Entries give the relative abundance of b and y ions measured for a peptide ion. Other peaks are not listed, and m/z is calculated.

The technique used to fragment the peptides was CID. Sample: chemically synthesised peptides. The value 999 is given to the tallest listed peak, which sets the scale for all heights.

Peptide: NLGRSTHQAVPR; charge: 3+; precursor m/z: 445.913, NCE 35
175.119: 62 "y1"
186.124: 5 "y3++"
221.132: 5 "b4++"
221.642: 5 "y4++"
228.134: 53 "b2"
272.172: 200 "y2"
354.201: 151 "y6++"
371.240: 169 "y3"
383.701: 665 "b7++"
404.725: 37 "y7++"
442.277: 166 "y4"
483.249: 166 "b9++"
526.291: 26 "y9++"
532.783: 83 "b10++"
554.802: 999 "y10++"
570.336: 437 "y5"
581.310: 28 "b11++"
611.344: 135 "y11++"
629.337: 107 "b6"
707.395: 23 "y6"
766.395: 353 "b7"
808.442: 5 "y7"
894.454: 1 "b8"
895.474: 3 "y8"
965.491: 1 "b9"

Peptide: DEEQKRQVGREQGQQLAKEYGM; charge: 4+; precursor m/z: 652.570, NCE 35
207.080: 47 "y2"
245.077: 124 "b2"
262.796: 15 "b6+++"
314.144: 6 "y5++"
349.663: 30 "y6++"
357.512: 10 "b9+++"
370.143: 88 "y3"
374.119: 133 "b3"
393.691: 88 "b6++"
406.205: 22 "y7++"
409.546: 16 "b10+++"
452.560: 48 "b11+++"
457.720: 32 "b7++"
470.234: 36 "y8++"
495.246: 37 "b12+++"
499.186: 45 "y4"
502.178: 39 "b4"
507.254: 84 "b8++"
513.252: 30 "y13+++"
514.254: 61 "b13+++"
532.260: 8 "y14+++"
534.263: 22 "y9++"
556.940: 566 "b14+++"
562.774: 461 "y10++"
613.815: 105 "b10++"
626.803: 79 "y11++"
627.281: 255 "y5"
630.273: 37 "b5"
637.321: 309 "b16+++"
660.002: 107 "y17+++"
661.000: 198 "b17+++"
678.337: 32 "b11++"
691.324: 133 "y12++"
698.318: 999 "y6"
702.701: 265 "y18+++"
703.698: 186 "b18+++"
742.366: 108 "b12++"
745.387: 642 "y19+++"
746.712: 566 "b19+++"
769.375: 89 "y13++"
770.877: 144 "b13++"
786.374: 63 "b6"
788.401: 876 "y20+++"
797.886: 232 "y14++"
811.402: 530 "y7"
820.074: 624 "b21+++"
831.415: 41 "y21+++"
834.906: 958 "b14++"
847.420: 78 "y15++"
898.935: 906 "b15++"
911.449: 120 "y16++"
914.433: 8 "b7"
939.460: 79 "y8"
955.477: 277 "b16++"
990.996: 461 "b17++"
1013.501: 6 "b8"
1053.547: 4 "y18++"
1055.043: 46 "b18++"
1067.519: 12 "y9"
1070.522: 5 "b9"
1119.565: 9 "b19++"
1124.541: 10 "y10"
1226.624: 1 "b10"
1355.666: 1 "b11"
1381.642: 2 "y12"

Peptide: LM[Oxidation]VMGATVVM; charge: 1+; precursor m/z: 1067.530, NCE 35
348.195: 2 "y3"
360.195: 34 "b3"
491.236: 22 "b4"
520.280: 27 "y5"
548.257: 32 "b5"
577.301: 26 "y6"
619.294: 100 "b6"
708.342: 64 "y7"
720.342: 134 "b7"
807.410: 61 "y8"
819.410: 999 "b8"
918.479: 696 "b9"
954.446: 15 "y9"

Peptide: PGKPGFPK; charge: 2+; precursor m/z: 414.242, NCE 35
147.113: 24 "y1"
155.081: 48 "b2"
190.618: 2 "b4++"
219.129: 1 "b5++"
244.166: 207 "y2"
273.158: 1 "y5++"
283.176: 284 "b3"
292.663: 5 "b6++"
337.205: 96 "y6++"
341.190: 82 "b7++"
365.716: 85 "y7++"
380.229: 33 "b4"
391.234: 32 "y3"
437.251: 11 "b5"
448.255: 33 "y4"
545.308: 999 "y5"
584.319: 283 "b6"
673.403: 97 "y6"
681.372: 46 "b7"
730.425: 242 "y7"

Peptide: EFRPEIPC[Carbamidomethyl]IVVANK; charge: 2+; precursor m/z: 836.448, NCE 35
261.156: 37 "y2"
277.118: 1 "b2"
332.193: 92 "y3"
402.226: 5 "y7++"
431.261: 106 "y4"
433.219: 55 "b3"
435.229: 7 "b7++"
507.294: 13 "y9++"
515.245: 42 "b8++"
530.272: 78 "b4"
530.330: 78 "y5"
571.787: 163 "b9++"
571.816: 163 "y10++"
620.342: 8 "y11++"
621.321: 203 "b10++"
643.414: 47 "y6"
659.315: 130 "b5"
670.855: 109 "b11++"
698.392: 18 "y12++"
706.374: 47 "b12++"
763.395: 47 "b13++"
772.399: 999 "b6"
869.452: 12 "b7"
900.497: 235 "y8"
1013.581: 82 "y9"
1029.482: 67 "b8"
1142.566: 167 "b9"
1142.624: 167 "y10"
1239.677: 130 "y11"
1241.635: 342 "b10"
1340.703: 280 "b11"
1395.778: 4 "y12"
1411.740: 205 "b12"
1525.783: 72 "b13"
1542.846: 3 "y13"

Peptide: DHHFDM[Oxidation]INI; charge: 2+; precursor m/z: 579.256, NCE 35
246.145: 103 "y2"
253.093: 23 "b2"
326.627: 1 "b5++"
359.229: 22 "y3"
390.152: 20 "b3"
400.145: 34 "b6++"
453.213: 1 "y7++"
456.687: 89 "b7++"
506.264: 46 "y4"
513.709: 999 "b8++"
521.742: 21 "y8++"
537.220: 29 "b4"
621.291: 11 "y5"
652.247: 37 "b5"
768.360: 12 "y6"
799.283: 69 "b6"
905.419: 23 "y7"
912.367: 283 "b7"
1026.410: 25 "b8"

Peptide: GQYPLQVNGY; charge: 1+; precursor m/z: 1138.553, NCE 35
349.151: 4 "b3"
353.146: 7 "y3"
446.203: 4 "b4"
452.214: 1 "y4"
559.287: 54 "b5"
580.273: 67 "y5"
687.346: 145 "b6"
693.357: 6 "y6"
786.414: 465 "b7"
790.409: 999 "y7"
900.457: 134 "b8"
953.473: 460 "y8"
957.479: 122 "b9"
1081.531: 2 "y9"

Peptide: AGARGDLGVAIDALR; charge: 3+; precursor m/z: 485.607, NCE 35
175.119: 28 "y1"
180.124: 1 "y3++"
207.116: 1 "b5++"
237.637: 1 "y4++"
288.203: 80 "y2"
294.179: 176 "y5++"
321.172: 14 "b7++"
329.698: 389 "y6++"
349.683: 52 "b8++"
356.204: 15 "b4"
359.240: 184 "y3"
379.232: 100 "y7++"
399.217: 998 "b9++"
407.743: 21 "y8++"
413.226: 7 "b5"
434.735: 999 "b10++"
464.285: 15 "y9++"
474.267: 712 "y4"
491.277: 95 "b11++"
521.798: 1 "y10++"
528.253: 40 "b6"
548.791: 162 "b12++"
550.309: 8 "y11++"
584.309: 101 "b13++"
587.351: 904 "y5"
628.359: 11 "y12++"
641.337: 144 "b7"
658.388: 806 "y6"
663.878: 9 "y13++"
692.389: 3 "y14++"
698.358: 225 "b8"
757.457: 18 "y7"
797.426: 436 "b9"
814.478: 12 "y8"
868.464: 265 "b10"
927.562: 1 "y9"
981.548: 2 "b11"
1096.575: 1 "b12"
1167.612: 1 "b13"

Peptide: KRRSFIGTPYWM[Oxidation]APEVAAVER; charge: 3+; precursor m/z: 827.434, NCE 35
264.672: 13 "b4++"
285.203: 32 "b2"
304.162: 14 "y2"
338.206: 23 "b5++"
387.211: 9 "y7++"
403.230: 25 "y3"
423.259: 22 "b7++"
435.738: 82 "y8++"
441.304: 34 "b3"
471.256: 26 "y9++"
474.267: 63 "y4"
522.309: 27 "b9++"
528.336: 29 "b4"
545.304: 73 "y5"
603.841: 171 "b10++"
637.814: 43 "y11++"
644.373: 305 "y6"
675.405: 51 "b5"
696.880: 172 "b11++"
719.345: 52 "y12++"
767.872: 159 "y13++"
770.398: 255 "b12++"
773.415: 460 "y7"
788.489: 137 "b6"
805.917: 118 "b13++"
818.395: 407 "y14++"
845.510: 23 "b7"
854.443: 15 "b14++"
870.468: 999 "y8"
903.448: 52 "y16++"
918.964: 307 "b15++"
941.505: 468 "y9"
946.558: 48 "b8"
968.499: 26 "b16++"
1004.017: 48 "b17++"
1020.498: 44 "y18++"
1039.536: 248 "b18++"
1043.611: 99 "b9"
1088.541: 273 "y10"
1089.070: 273 "b19++"
1098.549: 53 "y19++"
1153.591: 709 "b20++"
1206.674: 17 "b10"
1274.620: 106 "y11"
1392.754: 5 "b11"
1437.683: 21 "y12"
1534.736: 35 "y13"
1539.789: 7 "b12"
1635.784: 5 "y14"
1692.805: 7 "y15"
1805.889: 5 "y16"
1952.958: 1 "y17"

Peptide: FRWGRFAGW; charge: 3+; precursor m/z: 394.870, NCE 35
152.592: 1 "b2++"
205.097: 76 "y1"
262.119: 57 "y2"
274.142: 1 "b4++"
304.177: 6 "b2"
318.666: 1 "y5++"
333.156: 6 "y3"
352.193: 18 "b5++"
425.727: 16 "b6++"
440.217: 7 "y7++"
461.246: 180 "b7++"
480.224: 3 "y4"
489.756: 999 "b8++"
490.256: 999 "b3"
518.267: 29 "y8++"
547.278: 1 "b4"
636.325: 1 "y5"
693.347: 1 "y6"
703.379: 1 "b5"
850.447: 1 "b6"
879.426: 1 "y7"
921.484: 1 "b7"

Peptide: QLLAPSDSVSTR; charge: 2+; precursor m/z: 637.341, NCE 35
242.150: 52 "b2"
276.167: 6 "y2"
355.234: 123 "b3"
363.199: 41 "y3"
376.183: 1 "y7++"
424.709: 200 "y8++"
426.271: 157 "b4"
460.228: 64 "y9++"
462.267: 9 "y4"
516.770: 18 "y10++"
523.324: 6 "b5"
549.299: 37 "y5"
573.312: 10 "y11++"
610.356: 7 "b6"
664.326: 18 "y6"
725.383: 10 "b7"
751.358: 22 "y7"
812.415: 4 "b8"
848.411: 999 "y8"
911.483: 7 "b9"
919.448: 216 "y9"
998.515: 5 "b10"
1032.532: 139 "y10"
1099.563: 6 "b11"
1145.616: 3 "y11"